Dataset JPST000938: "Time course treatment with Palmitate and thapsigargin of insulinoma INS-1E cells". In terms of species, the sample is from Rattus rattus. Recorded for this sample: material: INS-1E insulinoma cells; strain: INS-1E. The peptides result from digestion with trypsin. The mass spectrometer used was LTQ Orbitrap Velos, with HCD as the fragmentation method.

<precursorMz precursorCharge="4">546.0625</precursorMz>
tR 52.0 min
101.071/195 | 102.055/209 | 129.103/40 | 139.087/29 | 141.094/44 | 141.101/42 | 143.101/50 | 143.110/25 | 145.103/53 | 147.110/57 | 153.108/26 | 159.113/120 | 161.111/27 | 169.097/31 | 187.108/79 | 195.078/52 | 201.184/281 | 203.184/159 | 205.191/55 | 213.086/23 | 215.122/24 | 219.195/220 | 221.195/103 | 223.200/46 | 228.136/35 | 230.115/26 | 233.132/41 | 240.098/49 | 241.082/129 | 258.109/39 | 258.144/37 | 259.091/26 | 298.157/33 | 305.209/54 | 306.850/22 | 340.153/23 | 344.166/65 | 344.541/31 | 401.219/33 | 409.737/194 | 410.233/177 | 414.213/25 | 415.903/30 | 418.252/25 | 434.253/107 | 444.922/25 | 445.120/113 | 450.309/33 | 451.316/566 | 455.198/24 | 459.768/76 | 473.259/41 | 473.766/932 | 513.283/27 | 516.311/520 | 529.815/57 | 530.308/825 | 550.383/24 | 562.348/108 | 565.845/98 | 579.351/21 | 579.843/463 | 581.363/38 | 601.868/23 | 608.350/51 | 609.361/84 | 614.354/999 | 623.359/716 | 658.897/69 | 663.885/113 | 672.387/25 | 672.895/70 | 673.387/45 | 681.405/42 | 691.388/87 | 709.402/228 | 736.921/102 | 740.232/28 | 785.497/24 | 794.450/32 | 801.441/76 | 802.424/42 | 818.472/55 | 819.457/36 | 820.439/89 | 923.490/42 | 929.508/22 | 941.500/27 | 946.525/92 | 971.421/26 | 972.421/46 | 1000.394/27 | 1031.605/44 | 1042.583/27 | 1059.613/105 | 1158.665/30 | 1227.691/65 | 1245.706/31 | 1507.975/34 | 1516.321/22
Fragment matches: 451.316 y1 +K[iTRAQ8plex]; 709.402 y3 +EE; 434.253 b1 +[iTRAQ8plex]-E; 818.472 b4 +LRD; 409.737 b4 2+; 946.525 b5 +Q; 473.766 b5 2+; 1059.613 b6 +I; 530.308 b6 2+; 1158.665 b7 +V; 579.843 b7 2+; 1245.706 b8 +S; 623.359 b8 2+; 672.895 b9 2+ +V; 736.921 b10 2+ +Q; 801.441 b11 2+ +E; 562.348 y2-H2O; 691.388 y3-H2O; 819.457 y4-H2O; 820.439 y4-NH3; 410.233 y4-H2O 2+; 459.768 y5-H2O 2+; 609.361 y8-H2O 2+; 673.387 y9-H2O 2+; 401.219 b4-NH3 2+; 1042.583 b6-NH3; 1227.691 b8-H2O; 614.354 b8-H2O 2+; 663.885 b9-H2O 2+; 1031.605 a6; 159.113 int. VS-CO; 169.097 int. VS-H2O; 187.108 int. VS; 228.136 int. VQ; 230.115 int. QE-CO; 240.098 int. QE-H2O; 241.082 int. EE-H2O; 258.109 int. QE; 259.091 int. EE; 513.283 int. LRDQ; 101.071 imm. Q; 102.055 imm. E; 305.209 tag ion
Rank 1: [iTRAQ8plex]-ELRDQIVSVQEEK[iTRAQ8plex]
Probability: 99%
Mods: an iTRAQ 8-plex tag on the N-terminus and an iTRAQ 8-plex tag on K13 | Formula: C80[13C]14H161N25[15N]2O31 | Explained intensity: 70% | Bond coverage: 10 of 12 | From protein: Shootin-1 (Shtn1, A0MZ67) | Observed mass: 2180.221 Da | Order taken from the database: L2-D4